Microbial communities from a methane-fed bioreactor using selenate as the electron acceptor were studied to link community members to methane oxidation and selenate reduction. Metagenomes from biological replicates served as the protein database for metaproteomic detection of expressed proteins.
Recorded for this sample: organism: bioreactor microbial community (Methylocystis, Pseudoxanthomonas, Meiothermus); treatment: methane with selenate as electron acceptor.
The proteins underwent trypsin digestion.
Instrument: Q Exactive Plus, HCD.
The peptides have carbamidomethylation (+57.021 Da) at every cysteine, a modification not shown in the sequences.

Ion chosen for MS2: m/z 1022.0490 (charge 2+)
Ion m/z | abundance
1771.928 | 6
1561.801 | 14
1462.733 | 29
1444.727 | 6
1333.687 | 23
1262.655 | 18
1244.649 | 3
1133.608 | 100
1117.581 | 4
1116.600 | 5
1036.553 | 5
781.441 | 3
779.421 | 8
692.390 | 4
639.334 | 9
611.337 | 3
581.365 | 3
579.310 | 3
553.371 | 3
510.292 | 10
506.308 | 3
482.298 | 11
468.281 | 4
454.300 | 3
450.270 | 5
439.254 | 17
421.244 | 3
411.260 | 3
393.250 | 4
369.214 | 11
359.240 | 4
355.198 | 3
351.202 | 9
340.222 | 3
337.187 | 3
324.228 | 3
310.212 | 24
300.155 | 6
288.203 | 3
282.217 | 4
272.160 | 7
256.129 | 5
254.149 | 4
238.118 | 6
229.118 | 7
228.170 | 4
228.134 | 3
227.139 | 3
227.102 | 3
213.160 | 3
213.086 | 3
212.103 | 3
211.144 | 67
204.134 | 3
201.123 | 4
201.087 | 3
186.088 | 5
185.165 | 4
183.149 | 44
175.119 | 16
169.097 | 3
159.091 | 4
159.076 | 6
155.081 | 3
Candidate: SALPLVEAEPGTVSWFAIR - 99%
Monoisotopic mass: 2042.0837 Da
Precursor mass error: -0.1 ppm
Bond coverage: 15 of 18
Protein: Antibiotic biosynthesis monooxygenase (EHO51_20245, A0A3G8MEF3)
Residues: 26-44
Precursor neutral mass: 2042.083 Da
Interpreted peaks: 155.08: internal PG | 159.08: b2 | 159.09: immonium W | 175.12: y1 | 183.15: internal LP-28 | 185.17: internal LV-28 | 201.09: internal EA | 201.12: internal TV | 211.14: internal LP | 213.16: internal LV | 227.10: internal EP | 229.12: internal VE | 238.12: internal PGT-18 | 254.15: b3-18 | 256.13: internal PGT | 272.16: b3 | 288.20: y2 | 300.16: internal VEA | 310.21: internal PLV | 324.23: internal LPL | 351.20: b4-18 | 355.20: internal PGTV | 359.24: y3 | 369.21: b4 | 439.25: internal PLVE | 454.30: a5 | 482.30: b5 | 506.31: y4 | 510.29: internal PLVEA | 553.37: a6 | 581.37: b6 | 639.33: internal PLVEAE | 692.39: y5 | 779.42: y6 | 781.44: b8 | 1036.55: y9 | 1133.61: y10 | 1244.65: y11-18 | 1262.66: y11 | 1333.69: y12 | 1444.73: y13-18 | 1462.73: y13 | 1561.80: y14 | 1771.93: y16